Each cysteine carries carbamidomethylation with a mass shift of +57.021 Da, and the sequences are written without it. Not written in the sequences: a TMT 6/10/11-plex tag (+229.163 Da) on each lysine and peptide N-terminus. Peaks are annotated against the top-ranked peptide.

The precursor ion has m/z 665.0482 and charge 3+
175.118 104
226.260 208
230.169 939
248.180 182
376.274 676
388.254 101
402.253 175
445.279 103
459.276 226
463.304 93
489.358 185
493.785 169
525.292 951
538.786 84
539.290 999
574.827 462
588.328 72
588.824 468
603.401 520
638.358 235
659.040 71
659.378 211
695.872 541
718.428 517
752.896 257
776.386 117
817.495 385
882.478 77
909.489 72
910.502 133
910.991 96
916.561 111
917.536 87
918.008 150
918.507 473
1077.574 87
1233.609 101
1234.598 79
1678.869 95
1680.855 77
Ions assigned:
  539.290 b5++
  230.169 cleaved tag
  376.274 y1+
  695.872 b8++
  603.401 y3+
  718.428 y4+
  588.824 b6++
  817.495 y5+
  752.896 b9++
  638.358 b7++
  459.276 b4++
  659.378 p-NH3+++
  489.358 y2+
  402.253 b3++
  916.561 y6+
  1077.574 b5+
  917.536 b4+
  659.040 p-H2O+++
Sequence: SKENCVVDNIK
Probability correct: 0.99
Modified residues: only the fixed ones
Elemental formula: C77[13C]12H152N19[15N]3O26S
Calculated monoisotopic mass: 1992.1282 Da
Matched intensity: 63%
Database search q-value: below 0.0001
Protein: DNA-directed RNA polymerase I subunit RPA2 (POLR1B, Q9H9Y6)
Observed mass: 1992.123 Da

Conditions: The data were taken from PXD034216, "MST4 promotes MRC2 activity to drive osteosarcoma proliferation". The biological source of the sample is Homo sapiens. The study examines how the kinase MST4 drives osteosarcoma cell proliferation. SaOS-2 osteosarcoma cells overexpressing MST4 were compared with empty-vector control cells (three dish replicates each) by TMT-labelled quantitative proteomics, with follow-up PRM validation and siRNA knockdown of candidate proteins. The sample: strain: SaOS-2; material: osteosarcoma cells; tmt mix: MST4 overexpression and empty vector control, three replicates each. The peptides result from digestion with trypsin. Recorded with HCD fragmentation (instrument: Orbitrap Fusion).